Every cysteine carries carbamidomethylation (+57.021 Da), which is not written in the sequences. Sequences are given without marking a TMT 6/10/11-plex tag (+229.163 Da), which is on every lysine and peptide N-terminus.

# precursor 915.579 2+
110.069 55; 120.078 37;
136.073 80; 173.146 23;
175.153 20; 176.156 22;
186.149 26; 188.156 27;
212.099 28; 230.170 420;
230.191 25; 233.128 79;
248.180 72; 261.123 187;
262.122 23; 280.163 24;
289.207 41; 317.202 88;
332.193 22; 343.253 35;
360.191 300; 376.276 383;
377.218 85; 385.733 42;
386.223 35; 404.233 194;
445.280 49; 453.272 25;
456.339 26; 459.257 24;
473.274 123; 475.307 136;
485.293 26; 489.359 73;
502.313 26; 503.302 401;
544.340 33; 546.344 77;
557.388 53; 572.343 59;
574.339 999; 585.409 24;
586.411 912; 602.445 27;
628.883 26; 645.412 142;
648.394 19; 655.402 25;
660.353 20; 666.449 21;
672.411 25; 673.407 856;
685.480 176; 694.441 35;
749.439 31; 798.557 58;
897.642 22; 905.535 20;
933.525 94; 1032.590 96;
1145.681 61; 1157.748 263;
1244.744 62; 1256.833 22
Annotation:
- 230.170: whole tag
- 233.128: internal PY-CO
- 261.123: internal PY
- 289.207: a(1)
- 317.202: b(1)
- 360.191: internal VPY
- 376.276: y(1)
- 386.223: b(2)-H2O
- 404.233: b(2)
- 459.257: internal VPYV
- 473.274: internal PYVI
- 475.307: a(3)
- 485.293: b(3)-H2O
- 489.359: y(2)
- 503.302: b(3)
- 546.344: a(4)
- 572.343: internal PYVIV
- 574.339: b(4)
- 586.411: y(3)
- 645.412: a(5)
- 655.402: b(5)-H2O
- 673.407: b(5)
- 685.480: y(4)
- 798.557: y(5)
- 933.525: b(7)
- 1032.590: b(8)
- 1145.681: b(9)
- 1157.748: y(8)
- 1244.744: b(10)
Best hit: SSVAVPYVIVPLK (very high)
Elemental formula: C82[13C]8H150N16[15N]2O21; Intensity explained: 85%; From protein: Complement C3 (C3, Q2UVX4); Residues: 891-903; Species: Bos taurus; Observed mass: 1829.143 Da; Order not fixed by the main ion series: P6-Y7
Likely also present: IITHPNFNGNTLDNDIMLIK/3 at m/z 914.50, with b(2) 456.339, b(3) 557.388, y(3) 602.445, b(4) 694.441, b(6) 905.535

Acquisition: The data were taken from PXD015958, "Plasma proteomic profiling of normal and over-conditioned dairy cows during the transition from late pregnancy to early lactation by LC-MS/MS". Sample: Bos taurus. The study asks how the plasma proteome of dairy cows changes during the transition from late pregnancy to early lactation, and whether it differs between over-conditioned (high body condition score) and normal cows. Plasma from 5 cows per group at days -49, +7 and +21 relative to calving was measured by TMT 10plex quantitative proteomics, with a pooled internal standard in each plex. Sample details: strain: Holstein; material: blood plasma. Cleaved with trypsin. Note that the instrument was Q Exactive Plus.